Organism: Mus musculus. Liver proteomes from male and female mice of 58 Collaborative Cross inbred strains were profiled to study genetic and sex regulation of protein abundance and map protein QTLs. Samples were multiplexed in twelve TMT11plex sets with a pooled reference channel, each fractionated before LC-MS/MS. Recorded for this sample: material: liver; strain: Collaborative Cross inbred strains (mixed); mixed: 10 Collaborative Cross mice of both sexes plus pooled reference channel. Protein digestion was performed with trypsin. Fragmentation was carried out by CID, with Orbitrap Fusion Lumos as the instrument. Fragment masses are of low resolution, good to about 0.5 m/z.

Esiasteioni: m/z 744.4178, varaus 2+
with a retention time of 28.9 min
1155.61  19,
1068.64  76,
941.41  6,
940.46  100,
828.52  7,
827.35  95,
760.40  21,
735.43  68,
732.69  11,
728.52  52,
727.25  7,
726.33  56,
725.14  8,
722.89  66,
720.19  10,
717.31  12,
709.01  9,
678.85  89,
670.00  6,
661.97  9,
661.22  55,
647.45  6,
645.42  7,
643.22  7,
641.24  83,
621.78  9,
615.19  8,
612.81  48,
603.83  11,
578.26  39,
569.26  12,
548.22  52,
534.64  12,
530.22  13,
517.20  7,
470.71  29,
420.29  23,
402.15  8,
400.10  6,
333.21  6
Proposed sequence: [TMT6plex]-EQQIVIQSSGGL - very high
Modified residues: a TMT 6/10/11-plex tag on the N-terminus
Intensity explained: 53%
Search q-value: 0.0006
Organism: Mus musculus
Peptide ends: one end was not made by the enzyme
Matched peaks:
333.21	y4
402.15	y5-H2O
420.29	y5
530.22	y6-H2O
548.22	y6
615.19	b3
643.22	y7-H2O
661.22	y7
728.52	b4
735.43	parent-H2O++
760.40	y8
827.35	b5
828.52	b5 13C
940.46	b6
941.41	b6 13C
1068.64	b7
1155.61	b8